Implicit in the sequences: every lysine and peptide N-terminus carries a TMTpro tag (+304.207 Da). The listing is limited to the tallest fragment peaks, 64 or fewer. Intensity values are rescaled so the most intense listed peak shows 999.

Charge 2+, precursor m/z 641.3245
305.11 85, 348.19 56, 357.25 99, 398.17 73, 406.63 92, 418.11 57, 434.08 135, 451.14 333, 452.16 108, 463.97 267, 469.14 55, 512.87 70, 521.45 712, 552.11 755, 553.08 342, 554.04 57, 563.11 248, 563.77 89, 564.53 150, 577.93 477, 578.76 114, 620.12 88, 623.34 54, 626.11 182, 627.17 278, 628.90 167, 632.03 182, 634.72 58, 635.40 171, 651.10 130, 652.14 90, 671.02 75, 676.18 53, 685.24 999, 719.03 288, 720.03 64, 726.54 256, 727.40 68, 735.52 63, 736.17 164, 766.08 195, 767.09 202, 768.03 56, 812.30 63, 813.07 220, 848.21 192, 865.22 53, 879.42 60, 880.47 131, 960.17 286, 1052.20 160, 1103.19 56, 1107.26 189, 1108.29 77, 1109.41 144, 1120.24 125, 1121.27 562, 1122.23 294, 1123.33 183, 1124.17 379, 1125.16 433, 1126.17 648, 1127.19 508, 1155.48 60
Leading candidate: EESYFFR (0.90)
Formula: C54[13C]7H85N11[15N]2O17
Monoisotopic mass: 1280.6362 Da
Precursor error: -1.4 ppm
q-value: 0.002
Observed mass: 1280.634 Da
Residues the ladder does not order: S3-Y4
Fragment ions: 434.08 is b1; 451.14 is y3-H2O; 452.16 is y3-H2O isotope; 469.14 is y3; 563.11 is b2; 719.03 is y5; 720.03 is y5 isotope; 813.07 is b4; 848.21 is y6; 960.17 is b5; 1107.26 is b6; 1108.29 is b6 isotope

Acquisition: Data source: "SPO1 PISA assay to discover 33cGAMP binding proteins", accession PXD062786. This sample is of Bacillus phage SPO1 origin. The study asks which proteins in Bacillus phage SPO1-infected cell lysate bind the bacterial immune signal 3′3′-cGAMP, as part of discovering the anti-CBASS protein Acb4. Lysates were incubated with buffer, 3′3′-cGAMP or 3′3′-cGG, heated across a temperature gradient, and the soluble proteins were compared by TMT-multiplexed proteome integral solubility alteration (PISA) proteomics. Experimental condition: material: phage-infected cell lysate; extract: soluble protein after heat treatment (PISA); multiplexed conditions: buffer control, 3′3′-cGAMP 200 µM, 3′3′-cGG 200 µM; heat gradient 48–58 °C. Cleavage enzyme: trypsin. Instrument and fragmentation method: Orbitrap Eclipse, CID. Fragment tolerance: 0.5 m/z.